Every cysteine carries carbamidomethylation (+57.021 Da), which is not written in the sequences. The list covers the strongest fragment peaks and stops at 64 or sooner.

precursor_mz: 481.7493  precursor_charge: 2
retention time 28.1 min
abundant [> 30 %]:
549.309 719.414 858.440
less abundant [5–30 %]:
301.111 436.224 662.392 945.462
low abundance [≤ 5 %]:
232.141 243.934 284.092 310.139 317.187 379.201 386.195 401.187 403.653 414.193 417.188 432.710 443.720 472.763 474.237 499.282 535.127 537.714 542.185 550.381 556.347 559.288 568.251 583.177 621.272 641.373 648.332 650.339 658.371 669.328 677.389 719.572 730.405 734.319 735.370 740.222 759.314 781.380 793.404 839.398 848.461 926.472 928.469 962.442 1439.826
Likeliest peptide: NEGILGFGR
P(correct): 0.99
Molecular formula: C42H67N13O13
Error: -14.6 ppm
Bonds covered: 7 of 8
From protein: RCC1-like domain-containing protein (PDIGIT_LOCUS13527, A0A9W4UQA8)
Position in protein: 332-340
Taxon: Periconia digitata
Order taken from the database: G8-R9
Fragment assignments:
232.141: y2
379.201: y3
436.224: y4
549.309: y5
662.392: y6
719.414: y7
848.461: y8
301.111: b3
414.193: b4

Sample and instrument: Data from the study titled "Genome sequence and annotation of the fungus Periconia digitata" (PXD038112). This one is from Periconia digitata. Conditions of this sample: strain: Y3 (CNCM I-4278); material: mycelium. Proteolytic enzyme: trypsin. Tandem mass spectra were obtained on timsTOF Pro.